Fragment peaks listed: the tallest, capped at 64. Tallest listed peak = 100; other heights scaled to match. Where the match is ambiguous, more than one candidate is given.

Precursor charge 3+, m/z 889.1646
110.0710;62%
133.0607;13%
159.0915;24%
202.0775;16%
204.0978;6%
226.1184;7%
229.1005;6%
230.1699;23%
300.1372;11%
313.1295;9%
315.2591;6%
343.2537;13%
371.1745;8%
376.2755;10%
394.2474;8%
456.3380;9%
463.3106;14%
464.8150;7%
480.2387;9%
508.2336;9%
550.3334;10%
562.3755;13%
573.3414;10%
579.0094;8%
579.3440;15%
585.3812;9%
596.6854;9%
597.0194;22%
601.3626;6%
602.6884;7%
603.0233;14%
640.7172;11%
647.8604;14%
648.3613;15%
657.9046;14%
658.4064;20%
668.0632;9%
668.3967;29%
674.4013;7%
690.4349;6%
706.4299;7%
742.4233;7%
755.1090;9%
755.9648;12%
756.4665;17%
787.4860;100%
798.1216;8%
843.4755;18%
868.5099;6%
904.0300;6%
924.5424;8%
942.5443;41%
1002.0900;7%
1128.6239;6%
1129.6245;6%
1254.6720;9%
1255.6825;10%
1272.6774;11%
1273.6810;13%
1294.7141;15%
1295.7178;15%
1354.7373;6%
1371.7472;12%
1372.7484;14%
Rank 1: (+229.16)-IIEGGSGVWGSVPMAAHPQVSK(+229.16), 90%
Modified residues: a TMT 6/10/11-plex tag on the N-terminus and a TMT 6/10/11-plex tag on K22; Chemical formula: C114[13C]8H195N29[15N]2O33S; Monoisotopic mass: 2664.4463 Da; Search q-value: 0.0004
Peak identities:
- 110.0710: immonium H
- 159.0915: immonium W
- 226.1184: int PQ
- 229.1005: int PM
- 230.1699: cleaved tag
- 300.1372: int PMA
- 315.2591: a1+
- 343.2537: b1+
- 371.1745: int PMAA
- 376.2755: y1+
- 394.2474: y5++
- 456.3380: b2+
- 463.3106: y2+
- 508.2336: int PMAAH
- 562.3755: y3+
- 585.3812: b3+
- 647.8604: y10++
- 648.3613: y10++ 13C
- 690.4349: y4+
- 787.4860: y5+
- 843.4755: b7+
- 924.5424: y6+
- 942.5443: b8+
- 1128.6239: b9+
- 1129.6245: b9+ 13C
- 1254.6720: b11-H2O+
- 1255.6825: b11-H2O+ 13C
- 1272.6774: b11+
- 1273.6810: b11+ 13C
- 1294.7141: y10+
- 1295.7178: y10+ 13C
- 1371.7472: b12+
- 1372.7484: b12+ 13C

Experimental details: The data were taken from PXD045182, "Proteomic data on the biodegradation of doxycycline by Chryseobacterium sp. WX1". The sample under study is from Chryseobacterium sp. P567. Conditions of this sample: strain: WX1; material: cells; time: 24 h; medium: doxycycline degradation medium. The peptides come from proteins digested with trypsin. Acquired on Orbitrap Exploris 480 with HCD.